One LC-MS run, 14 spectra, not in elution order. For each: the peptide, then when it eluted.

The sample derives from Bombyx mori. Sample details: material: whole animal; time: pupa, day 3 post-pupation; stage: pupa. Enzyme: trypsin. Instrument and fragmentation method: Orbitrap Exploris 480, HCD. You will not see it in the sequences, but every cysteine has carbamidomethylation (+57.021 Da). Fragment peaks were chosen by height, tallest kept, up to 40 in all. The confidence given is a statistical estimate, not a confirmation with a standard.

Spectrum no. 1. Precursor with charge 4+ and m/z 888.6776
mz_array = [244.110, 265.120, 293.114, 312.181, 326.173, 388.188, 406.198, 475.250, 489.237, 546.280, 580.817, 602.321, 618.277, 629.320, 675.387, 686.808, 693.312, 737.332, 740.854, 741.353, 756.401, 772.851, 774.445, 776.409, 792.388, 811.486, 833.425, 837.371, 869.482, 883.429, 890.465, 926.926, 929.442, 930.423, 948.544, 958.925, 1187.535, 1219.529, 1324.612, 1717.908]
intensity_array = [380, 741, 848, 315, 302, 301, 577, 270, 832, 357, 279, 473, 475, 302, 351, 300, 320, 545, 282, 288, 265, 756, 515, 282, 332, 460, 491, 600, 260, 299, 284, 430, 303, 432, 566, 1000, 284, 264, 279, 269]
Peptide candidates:
1. EYLLTLTAPLYDEIGWEATANEEHVM[+15.9949]AYHR [99%]
Peak identities: 312.181 y(2), 475.250 y(3), 546.280 y(4), 693.312 y(5), 792.388 y(6), 929.442 y(7), 1187.535 y(9), 686.808 y(11)++, 737.332 y(12)++, 772.851 y(13)++, 837.371 y(14)++, 930.423 y(15)++, 958.925 y(16)++, 293.114 b(2), 406.198 b(3), 629.320 y(5)-CH4SO, 740.854 y(13)-CH4SO++, 926.926 y(16)-CH4SO++, 388.188 b(3)-H2O, 602.321 b(5)-H2O, 265.120 a(2), 244.110 internal GW, 489.237 internal PLYD, 618.277 internal PLYDE, 741.353 y(13)-CH4SO++ iso1
RT (min): 111.7

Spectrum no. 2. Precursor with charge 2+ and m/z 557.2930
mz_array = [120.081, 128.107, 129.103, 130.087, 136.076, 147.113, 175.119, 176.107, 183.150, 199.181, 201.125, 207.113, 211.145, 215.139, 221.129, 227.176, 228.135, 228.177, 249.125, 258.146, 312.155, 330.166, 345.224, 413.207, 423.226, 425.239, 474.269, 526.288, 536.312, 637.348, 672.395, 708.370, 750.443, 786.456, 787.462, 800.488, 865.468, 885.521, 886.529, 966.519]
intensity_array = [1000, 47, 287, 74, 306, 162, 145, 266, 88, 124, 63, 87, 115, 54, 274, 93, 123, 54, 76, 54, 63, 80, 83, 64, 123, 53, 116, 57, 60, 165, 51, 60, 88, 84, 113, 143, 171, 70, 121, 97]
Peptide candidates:
1. FTDLTLFEK [90%]
Peak identities: 147.113 y(1), 423.226 y(3), 536.312 y(4), 750.443 y(6), 865.468 y(7), 966.519 y(8), 249.125 b(2), 129.103 y(1)-H2O, 130.087 y(1)-NH3, 258.146 y(2)-H2O, 221.129 a(2), 215.139 internal LT, 312.155 internal TDL-H2O, 330.166 internal TDL, 120.081 immonium F
RT (min): 90.8

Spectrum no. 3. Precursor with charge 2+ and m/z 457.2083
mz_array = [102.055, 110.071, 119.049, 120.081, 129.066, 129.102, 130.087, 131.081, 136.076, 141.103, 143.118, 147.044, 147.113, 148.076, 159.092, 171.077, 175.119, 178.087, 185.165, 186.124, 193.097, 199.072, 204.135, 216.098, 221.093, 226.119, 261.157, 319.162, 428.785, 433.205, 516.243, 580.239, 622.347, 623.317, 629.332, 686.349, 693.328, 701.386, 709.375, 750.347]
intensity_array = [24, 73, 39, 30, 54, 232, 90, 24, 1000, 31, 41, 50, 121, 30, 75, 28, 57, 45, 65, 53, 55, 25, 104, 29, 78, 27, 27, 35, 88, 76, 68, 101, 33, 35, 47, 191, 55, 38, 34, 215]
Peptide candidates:
1. YGLM[+15.9949]NDGK [99%]
Peak identities: 147.113 y(1), 204.135 y(2), 319.162 y(3), 433.205 y(4), 580.239 y(5), 693.328 y(6), 750.347 y(7), 221.093 b(2), 129.102 y(1)-H2O, 130.087 y(1)-NH3, 186.124 y(2)-H2O, 516.243 y(5)-CH4SO, 686.349 y(7)-CH4SO, 193.097 a(2), 136.076 immonium Y
RT (min): 31.4

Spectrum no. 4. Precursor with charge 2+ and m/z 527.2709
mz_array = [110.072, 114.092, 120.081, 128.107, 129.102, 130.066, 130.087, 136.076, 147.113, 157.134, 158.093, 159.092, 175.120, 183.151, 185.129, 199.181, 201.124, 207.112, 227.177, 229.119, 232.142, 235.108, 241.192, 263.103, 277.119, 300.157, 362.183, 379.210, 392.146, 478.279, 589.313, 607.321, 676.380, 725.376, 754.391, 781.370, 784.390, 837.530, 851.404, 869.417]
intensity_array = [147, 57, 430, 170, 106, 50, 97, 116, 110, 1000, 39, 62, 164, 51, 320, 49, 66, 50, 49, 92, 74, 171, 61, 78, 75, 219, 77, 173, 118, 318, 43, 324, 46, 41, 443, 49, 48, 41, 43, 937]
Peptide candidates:
1. ALDFEVFGR [99%]
Peak identities: 175.120 y(1), 232.142 y(2), 379.210 y(3), 478.279 y(4), 607.321 y(5), 754.391 y(6), 869.417 y(7), 185.129 b(2), 300.157 b(3), 158.093 y(1)-NH3, 362.183 y(3)-NH3, 589.313 y(5)-H2O, 851.404 y(7)-H2O, 157.134 a(2), 201.124 internal LD-CO, 229.119 internal LD, 235.108 internal DF-CO, 263.103 internal DF, 277.119 internal FE, 392.146 internal DFE, 120.081 immonium F
RT (min): 95.5

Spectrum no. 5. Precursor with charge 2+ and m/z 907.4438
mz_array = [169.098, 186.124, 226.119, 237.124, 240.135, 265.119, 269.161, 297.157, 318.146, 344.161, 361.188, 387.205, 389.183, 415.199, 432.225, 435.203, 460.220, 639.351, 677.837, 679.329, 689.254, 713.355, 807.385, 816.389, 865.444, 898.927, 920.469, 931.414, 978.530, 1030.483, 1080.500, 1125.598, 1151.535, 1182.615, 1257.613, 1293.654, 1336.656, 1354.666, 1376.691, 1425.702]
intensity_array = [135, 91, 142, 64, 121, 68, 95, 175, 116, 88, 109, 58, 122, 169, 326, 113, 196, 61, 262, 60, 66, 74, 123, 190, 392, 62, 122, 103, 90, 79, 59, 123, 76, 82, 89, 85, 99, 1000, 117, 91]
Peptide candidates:
1. YGPAAPGGIVDHMICAGK [99%]
Peak identities: 435.203 y(4), 679.329 y(6), 816.389 y(7), 931.414 y(8), 1030.483 y(9), 1257.613 y(12), 1354.666 y(13), 677.837 y(13)++, 1425.702 y(14), 713.355 y(14)++, 318.146 b(3), 389.183 b(4), 460.220 b(5), 186.124 y(2)-H2O, 1336.656 y(13)-H2O, 361.188 a(4), 432.225 a(5), 898.927 precursor-NH3++, 169.098 internal PA, 226.119 internal GPA, 240.135 internal PAA, 297.157 internal GPAA
RT (min): 80.8

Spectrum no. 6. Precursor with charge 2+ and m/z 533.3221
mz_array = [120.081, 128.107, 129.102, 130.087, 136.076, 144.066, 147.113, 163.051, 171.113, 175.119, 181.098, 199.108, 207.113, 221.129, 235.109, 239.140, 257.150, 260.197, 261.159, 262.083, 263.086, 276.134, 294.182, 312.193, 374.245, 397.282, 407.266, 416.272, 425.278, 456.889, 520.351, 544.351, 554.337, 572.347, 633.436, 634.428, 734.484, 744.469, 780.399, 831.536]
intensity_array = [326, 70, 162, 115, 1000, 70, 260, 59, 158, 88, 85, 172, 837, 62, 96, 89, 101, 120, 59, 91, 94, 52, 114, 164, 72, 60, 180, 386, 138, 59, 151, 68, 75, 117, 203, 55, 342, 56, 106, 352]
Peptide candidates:
1. AYPTILFLK [99%]
Peak identities: 147.113 y(1), 260.197 y(2), 407.266 y(3), 520.351 y(4), 633.436 y(5), 734.484 y(6), 831.536 y(7), 416.272 y(7)++, 235.109 b(2), 129.102 y(1)-H2O, 130.087 y(1)-NH3, 207.113 a(2), 171.113 internal PT-CO, 181.098 internal PT-H2O, 199.108 internal PT, 261.159 internal LF, 294.182 internal PTI-H2O, 312.193 internal PTI, 374.245 internal ILF, 425.278 internal PTIL, 572.347 internal PTILF, 120.081 immonium F, 136.076 immonium Y
RT (min): 102.9

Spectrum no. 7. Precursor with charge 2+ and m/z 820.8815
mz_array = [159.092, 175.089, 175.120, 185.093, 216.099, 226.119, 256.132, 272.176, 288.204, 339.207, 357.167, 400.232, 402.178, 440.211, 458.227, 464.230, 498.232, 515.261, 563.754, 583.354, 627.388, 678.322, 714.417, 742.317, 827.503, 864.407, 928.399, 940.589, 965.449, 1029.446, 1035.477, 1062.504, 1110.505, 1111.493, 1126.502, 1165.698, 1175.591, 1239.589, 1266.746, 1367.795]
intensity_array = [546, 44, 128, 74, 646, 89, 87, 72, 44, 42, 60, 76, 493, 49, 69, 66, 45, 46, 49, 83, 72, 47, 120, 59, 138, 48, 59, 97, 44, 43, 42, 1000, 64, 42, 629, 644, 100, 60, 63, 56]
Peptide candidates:
1. TNWLPTWYDAAM[+15.9949]R [99%]
Peak identities: 175.120 y(1), 464.230 y(4), 742.317 y(6), 928.399 y(7), 1029.446 y(8), 1126.502 y(9), 563.754 y(9)++, 1239.589 y(10), 216.099 b(2), 402.178 b(3), 515.261 b(4), 1062.504 b(8), 400.232 y(4)-CH4SO, 678.322 y(6)-CH4SO, 864.407 y(7)-CH4SO, 965.449 y(8)-CH4SO, 1175.591 y(10)-CH4SO, 498.232 b(4)-NH3, 159.092 immonium W
Probable second peptide in the scan: SSVTTPQILSPIELR, charge 2, m/z 820.96; its peaks: 288.204 y(2), 714.417 y(6), 827.503 y(7), 940.589 y(8), 1165.698 y(10), 1266.746 y(11), 1367.795 y(12)
RT (min): 100.2

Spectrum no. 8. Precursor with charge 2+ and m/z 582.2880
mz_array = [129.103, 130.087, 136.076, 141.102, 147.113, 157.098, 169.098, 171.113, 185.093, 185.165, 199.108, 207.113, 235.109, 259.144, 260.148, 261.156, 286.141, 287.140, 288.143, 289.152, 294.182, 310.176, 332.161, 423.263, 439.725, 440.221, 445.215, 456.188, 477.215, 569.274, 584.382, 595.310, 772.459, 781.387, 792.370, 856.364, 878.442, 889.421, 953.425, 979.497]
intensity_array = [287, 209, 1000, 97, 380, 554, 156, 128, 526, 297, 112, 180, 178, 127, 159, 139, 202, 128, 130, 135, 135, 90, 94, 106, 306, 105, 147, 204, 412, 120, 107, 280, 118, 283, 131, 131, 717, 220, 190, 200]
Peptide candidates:
1. SPTPWGDLYK [90%]
Peak identities: 147.113 y(1), 310.176 y(2), 423.263 y(3), 595.310 y(5), 781.387 y(6), 878.442 y(7), 439.725 y(7)++, 979.497 y(8), 185.093 b(2), 286.141 b(3), 569.274 b(5), 129.103 y(1)-H2O, 130.087 y(1)-NH3, 289.152 y(5)-H2O++, 157.098 a(2), 171.113 internal PT-CO, 199.108 internal PT, 456.188 internal PWGD, 136.076 immonium Y
RT (min): 79.3

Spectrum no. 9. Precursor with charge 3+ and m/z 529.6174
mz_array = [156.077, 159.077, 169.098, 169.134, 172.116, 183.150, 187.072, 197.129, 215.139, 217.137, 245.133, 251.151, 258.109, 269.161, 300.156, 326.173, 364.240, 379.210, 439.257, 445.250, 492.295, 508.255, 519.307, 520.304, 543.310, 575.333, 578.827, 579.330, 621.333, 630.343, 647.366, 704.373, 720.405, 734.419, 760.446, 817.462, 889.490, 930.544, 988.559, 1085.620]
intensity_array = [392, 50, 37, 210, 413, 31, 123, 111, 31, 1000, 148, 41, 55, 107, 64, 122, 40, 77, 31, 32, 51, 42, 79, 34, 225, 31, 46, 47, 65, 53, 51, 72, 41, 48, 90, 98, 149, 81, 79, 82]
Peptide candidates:
1. MIADAPVEIQHIIH [99%]
Peak identities: 156.077 y(1), 269.161 y(2), 519.307 y(4), 647.366 y(5), 760.446 y(6), 889.490 y(7), 445.250 y(7)++, 988.559 y(8), 1085.620 y(9), 543.310 y(9)++, 578.827 y(10)++, 245.133 b(2), 251.151 y(2)-H2O, 630.343 y(5)-NH3, 217.137 a(2), 159.077 internal AD-CO, 169.098 internal AP, 169.134 internal PV-CO, 187.072 internal AD, 197.129 internal PV, 258.109 internal ADA, 300.156 internal IAD, 326.173 internal PVE, 379.210 internal IQH, 439.257 internal PVEI, 492.295 internal IQHI, 508.255 internal EIQH, 704.373 internal PVEIQH, 579.330 y(10)++ iso1
RT (min): 90.3

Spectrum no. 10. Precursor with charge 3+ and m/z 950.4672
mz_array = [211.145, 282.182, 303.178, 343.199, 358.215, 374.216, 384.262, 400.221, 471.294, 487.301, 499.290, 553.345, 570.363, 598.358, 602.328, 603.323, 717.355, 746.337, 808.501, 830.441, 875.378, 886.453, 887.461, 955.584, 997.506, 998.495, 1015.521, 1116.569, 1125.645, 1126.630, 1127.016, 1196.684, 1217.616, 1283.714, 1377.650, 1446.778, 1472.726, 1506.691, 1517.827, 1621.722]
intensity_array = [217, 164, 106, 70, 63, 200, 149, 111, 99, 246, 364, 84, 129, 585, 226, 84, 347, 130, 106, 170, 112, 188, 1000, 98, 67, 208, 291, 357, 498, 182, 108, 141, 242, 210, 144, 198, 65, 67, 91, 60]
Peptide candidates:
1. VDKGVVPLFGSEDECTTQGLDDLAQR [90%]
Peak identities: 303.178 y(2), 374.216 y(3), 487.301 y(4), 602.328 y(5), 717.355 y(6), 830.441 y(7), 887.461 y(8), 1015.521 y(9), 1116.569 y(10), 1217.616 y(11), 1377.650 y(12), 1506.691 y(13), 1621.722 y(14), 343.199 b(3), 400.221 b(4), 499.290 b(5), 598.358 b(6), 808.501 b(8), 1472.726 b(14), 997.506 y(9)-H2O, 998.495 y(9)-NH3, 471.294 a(5), 570.363 a(6), 211.145 internal PL, 358.215 internal PLF, 384.262 internal KGVV
RT (min): 96.0

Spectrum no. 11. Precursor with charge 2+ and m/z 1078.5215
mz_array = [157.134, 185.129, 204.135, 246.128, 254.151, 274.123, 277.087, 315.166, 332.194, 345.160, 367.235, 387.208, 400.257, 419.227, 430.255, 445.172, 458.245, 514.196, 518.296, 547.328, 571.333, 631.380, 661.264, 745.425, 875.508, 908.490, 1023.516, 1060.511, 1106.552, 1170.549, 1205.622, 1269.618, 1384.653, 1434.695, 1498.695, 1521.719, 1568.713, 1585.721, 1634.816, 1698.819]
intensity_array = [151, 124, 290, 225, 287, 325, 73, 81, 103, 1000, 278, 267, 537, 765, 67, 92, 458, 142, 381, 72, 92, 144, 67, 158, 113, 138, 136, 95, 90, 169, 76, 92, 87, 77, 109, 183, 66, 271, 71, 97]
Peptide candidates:
1. AICLLSNDVM[+15.9949]DYNIVSQGK [99%]
Peak identities: 204.135 y(2), 332.194 y(3), 419.227 y(4), 518.296 y(5), 631.380 y(6), 745.425 y(7), 908.490 y(8), 1023.516 y(9), 1170.549 y(10), 1269.618 y(11), 1384.653 y(12), 1498.695 y(13), 1585.721 y(14), 1698.819 y(15), 185.129 b(2), 345.160 b(3), 458.245 b(4), 571.333 b(5), 315.166 y(3)-NH3, 1106.552 y(10)-CH4SO, 1205.622 y(11)-CH4SO, 1434.695 y(13)-CH4SO, 1521.719 y(14)-CH4SO, 1634.816 y(15)-CH4SO, 157.134 a(2), 246.128 internal IC-CO, 274.123 internal IC, 387.208 internal ICL
RT (min): 96.0

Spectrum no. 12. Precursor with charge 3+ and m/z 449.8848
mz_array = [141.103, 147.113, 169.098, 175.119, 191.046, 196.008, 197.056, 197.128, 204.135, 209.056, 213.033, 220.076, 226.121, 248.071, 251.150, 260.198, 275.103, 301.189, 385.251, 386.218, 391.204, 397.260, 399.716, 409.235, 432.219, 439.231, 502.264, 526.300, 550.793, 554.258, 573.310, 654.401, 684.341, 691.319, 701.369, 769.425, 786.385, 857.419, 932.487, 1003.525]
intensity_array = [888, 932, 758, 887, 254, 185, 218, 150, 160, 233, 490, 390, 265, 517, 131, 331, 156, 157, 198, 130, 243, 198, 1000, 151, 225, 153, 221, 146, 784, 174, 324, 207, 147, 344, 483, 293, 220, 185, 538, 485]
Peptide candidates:
1. SCPAYDKEHLK [99%]
Peak identities: 147.113 y(1), 260.198 y(2), 397.260 y(3), 526.300 y(4), 654.401 y(5), 769.425 y(6), 932.487 y(7), 1003.525 y(8), 502.264 y(8)++, 550.793 y(9)++, 248.071 b(2), 220.076 a(2)
RT (min): 26.8

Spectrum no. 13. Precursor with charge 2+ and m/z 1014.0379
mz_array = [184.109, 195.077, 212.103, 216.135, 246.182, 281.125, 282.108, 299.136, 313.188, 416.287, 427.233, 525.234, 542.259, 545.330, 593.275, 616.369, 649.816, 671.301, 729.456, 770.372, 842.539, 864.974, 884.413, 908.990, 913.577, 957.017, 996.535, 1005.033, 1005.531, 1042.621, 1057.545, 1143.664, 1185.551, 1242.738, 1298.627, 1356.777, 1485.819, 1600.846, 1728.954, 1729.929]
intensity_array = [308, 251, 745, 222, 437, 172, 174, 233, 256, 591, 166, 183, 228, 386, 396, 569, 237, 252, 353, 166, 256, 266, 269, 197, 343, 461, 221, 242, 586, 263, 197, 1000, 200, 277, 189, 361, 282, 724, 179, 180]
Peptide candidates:
1. NPSKDENVTEALLAEGLVK [99%]
Peak identities: 246.182 y(2), 416.287 y(4), 545.330 y(5), 616.369 y(6), 729.456 y(7), 842.539 y(8), 913.577 y(9), 1042.621 y(10), 1143.664 y(11), 1242.738 y(12), 1356.777 y(13), 1485.819 y(14), 1600.846 y(15), 1728.954 y(16), 864.974 y(16)++, 957.017 y(18)++, 212.103 b(2), 299.136 b(3), 427.233 b(4), 542.259 b(5), 671.301 b(6), 884.413 b(8), 1185.551 b(11), 593.275 b(11)++, 1298.627 b(12), 649.816 b(12)++, 195.077 b(2)-NH3, 281.125 b(3)-H2O, 282.108 b(3)-NH3, 525.234 b(5)-NH3, 184.109 a(2), 1005.033 precursor-H2O++, 1005.531 precursor-NH3++, 216.135 internal SK, 313.188 internal PSK
RT (min): 92.1

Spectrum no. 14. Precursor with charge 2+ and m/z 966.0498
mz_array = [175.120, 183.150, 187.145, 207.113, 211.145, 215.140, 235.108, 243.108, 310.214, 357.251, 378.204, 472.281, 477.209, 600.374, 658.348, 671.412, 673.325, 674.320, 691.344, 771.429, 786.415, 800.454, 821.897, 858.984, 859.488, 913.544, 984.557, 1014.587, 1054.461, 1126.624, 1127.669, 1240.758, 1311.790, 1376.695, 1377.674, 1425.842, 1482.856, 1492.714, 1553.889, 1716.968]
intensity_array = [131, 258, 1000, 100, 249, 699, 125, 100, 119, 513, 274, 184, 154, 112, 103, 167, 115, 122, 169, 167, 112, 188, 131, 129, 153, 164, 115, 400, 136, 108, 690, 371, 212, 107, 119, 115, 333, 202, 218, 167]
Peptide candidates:
1. TIYAGNAILTLEAKDPIK [99%]
Peak identities: 357.251 y(3), 472.281 y(4), 600.374 y(5), 671.412 y(6), 800.454 y(7), 913.544 y(8), 1014.587 y(9), 1127.669 y(10), 1240.758 y(11), 1311.790 y(12), 1425.842 y(13), 1482.856 y(14), 1553.889 y(15), 1716.968 y(16), 858.984 y(16)++, 215.140 b(2), 378.204 b(3), 691.344 b(7), 674.320 b(7)-NH3, 786.415 b(8)-H2O, 187.145 a(2), 183.150 internal PI-CO, 207.113 internal YA-CO, 211.145 internal PI, 235.108 internal YA, 243.108 internal AGN, 859.488 y(16)++ iso1
RT (min): 95.8